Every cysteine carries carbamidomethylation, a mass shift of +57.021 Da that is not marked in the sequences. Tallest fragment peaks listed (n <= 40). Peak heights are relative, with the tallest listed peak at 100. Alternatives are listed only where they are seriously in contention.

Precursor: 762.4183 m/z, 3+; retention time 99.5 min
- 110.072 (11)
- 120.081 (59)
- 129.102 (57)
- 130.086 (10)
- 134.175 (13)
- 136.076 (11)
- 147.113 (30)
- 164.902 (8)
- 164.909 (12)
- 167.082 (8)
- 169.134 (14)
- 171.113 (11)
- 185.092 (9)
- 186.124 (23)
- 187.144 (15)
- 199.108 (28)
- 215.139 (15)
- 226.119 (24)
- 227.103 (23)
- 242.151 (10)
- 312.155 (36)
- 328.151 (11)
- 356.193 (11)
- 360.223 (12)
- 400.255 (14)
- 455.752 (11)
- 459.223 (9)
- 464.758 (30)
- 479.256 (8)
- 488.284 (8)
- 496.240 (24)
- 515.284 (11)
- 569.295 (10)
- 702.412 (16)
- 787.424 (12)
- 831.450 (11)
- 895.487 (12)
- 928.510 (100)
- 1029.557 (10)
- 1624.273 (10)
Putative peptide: GKLTPSPVDFTITPETLQNVK
Probability correct: 0.99
Other possibilities: none in contention
Intensity explained: 84%
Bond coverage: 10 of 20
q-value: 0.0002
Source protein: Vacuolar protein sorting-associated protein 26C (Vps26c, O35075)
Peaks accounted for: immonium F (120.081) | y1-18 (129.102) | y1-17 (130.086) | y1 (147.113) | int(PS-18) (167.082) | int(TP-28) (171.113) | int(PS) (185.092) | b2 (186.124) | int(LT-28) (187.144) | int(TP) (199.108) | int(LT) (215.139) | int(PE) (227.103) | int(LQ) (242.151) | int(PVD) (312.155) | int(TPE) (328.151) | int(LQN) (356.193) | y3 (360.223) | b4 (400.255) | y8-18^2+ (455.752) | int(PVDF) (459.223) | y8^2+ (464.758) | y4 (488.284) | int(PSPVD) (496.240) | y9^2+ (515.284) | int(PETLQ) (569.295) | y6 (702.412) | y7 (831.450) | b9 (895.487) | y8 (928.510) | y9 (1029.557)

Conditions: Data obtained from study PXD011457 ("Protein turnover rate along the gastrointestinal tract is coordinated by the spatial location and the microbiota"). Source species: Mus musculus. Conditions of this sample: fraction: SAX fraction pH 11. Digested with trypsin. Fragmented by HCD.